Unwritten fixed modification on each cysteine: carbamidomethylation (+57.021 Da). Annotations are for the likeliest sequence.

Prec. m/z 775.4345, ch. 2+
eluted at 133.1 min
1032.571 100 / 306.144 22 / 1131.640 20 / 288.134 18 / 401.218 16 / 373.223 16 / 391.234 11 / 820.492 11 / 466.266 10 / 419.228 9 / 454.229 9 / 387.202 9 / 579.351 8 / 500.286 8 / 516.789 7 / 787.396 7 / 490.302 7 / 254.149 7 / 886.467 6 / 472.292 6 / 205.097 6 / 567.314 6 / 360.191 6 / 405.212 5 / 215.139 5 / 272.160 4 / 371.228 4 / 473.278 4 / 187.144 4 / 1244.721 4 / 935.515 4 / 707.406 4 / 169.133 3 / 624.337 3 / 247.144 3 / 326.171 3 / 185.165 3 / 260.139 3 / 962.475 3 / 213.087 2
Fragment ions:
466.266,y4
579.351,y5 +I
707.406,y6 +Q
820.492,y7 +I
935.515,y8 +D
1032.571,y9 +P
516.789,y9 2+
1131.640,y10 +V
1244.721,y11 +I
205.097,b2 +FG
306.144,b3 +T
419.228,b4 +I
391.234,y3-H2O
288.134,b3-H2O
401.218,b4-H2O
500.286,b5-H2O
187.144,int(TI-CO)
213.087,int(PD)
215.139,int(TI)
254.149,int(GTI-H2O)
272.160,int(GTI)
326.171,int(PDI)
371.228,int(GTIV)
454.229,int(PDIQ)
567.314,int(PDIQI)
624.337,int(PDIQIG)
Assignment: FGTIVPDIQIGYVK, near certain, 99%
Modifications: none
Formula: C74H116N16O20
Calculated monoisotopic mass: 1548.8552 Da
Error: -0.5 ppm
Bond coverage: 9 of 13
Order not shown by the fragments: F1-G2, G11-K14

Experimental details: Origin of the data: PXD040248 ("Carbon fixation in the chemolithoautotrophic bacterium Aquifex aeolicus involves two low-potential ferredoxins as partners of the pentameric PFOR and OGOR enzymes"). The sample was obtained from Aquifex aeolicus. Sample conditions: strain: VF5; material: cells; medium: SME mineral medium with thiosulfate under H2/CO2; time: late exponential phase; extract: total protein extract (5% SDS), S-Trap digestion. Proteolytic enzyme: trypsin. The mass spectrometer used was Q Exactive, with HCD as the fragmentation method.